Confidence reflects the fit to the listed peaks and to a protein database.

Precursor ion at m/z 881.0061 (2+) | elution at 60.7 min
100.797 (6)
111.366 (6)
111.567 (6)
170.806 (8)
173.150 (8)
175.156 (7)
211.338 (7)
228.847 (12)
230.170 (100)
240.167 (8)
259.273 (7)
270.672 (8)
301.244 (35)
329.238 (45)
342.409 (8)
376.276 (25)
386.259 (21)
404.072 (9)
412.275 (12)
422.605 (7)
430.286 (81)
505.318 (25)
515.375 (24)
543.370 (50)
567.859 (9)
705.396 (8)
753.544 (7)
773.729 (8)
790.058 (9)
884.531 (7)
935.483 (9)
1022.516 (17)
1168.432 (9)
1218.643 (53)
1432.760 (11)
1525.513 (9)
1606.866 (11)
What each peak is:
- y1, 376.276
- y2, 505.318
- y4, 705.396
- y6, 935.483
- y7, 1022.516
- y9, 1218.643
- y11, 1432.760
- b1, 329.238
- b2, 430.286
- b3, 543.370
- b2-H2O, 412.275
- a1, 301.244
- a3, 515.375
- tag ion, 230.170
First choice: [+229.1629]-VTLPVSTEAEEK[+229.1629]
Conf.: very strong
Elemental formula: C72[13C]8H135N15[15N]2O26
Bonds covered: 8 of 11
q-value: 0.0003
From protein: Xin actin binding repeat containing 2 (XIRP2, A0A5F9DJ01)
Position in protein: 2762-2773
Protein's organism: Oryctolagus cuniculus
Measured neutral mass: 1759.998 Da
Order taken from the database: P4-V5, T7-E8, A9-E10

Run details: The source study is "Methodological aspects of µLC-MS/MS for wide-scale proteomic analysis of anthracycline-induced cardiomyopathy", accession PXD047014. Sample species: Oryctolagus cuniculus. Experimental condition: strain: New Zealand White; material: left ventricular myocardium; tmt channels: daunorubicin-treated and saline control, 3 animals each. Proteins were cut into peptides with trypsin. How were the spectra acquired? On Q Exactive, using HCD.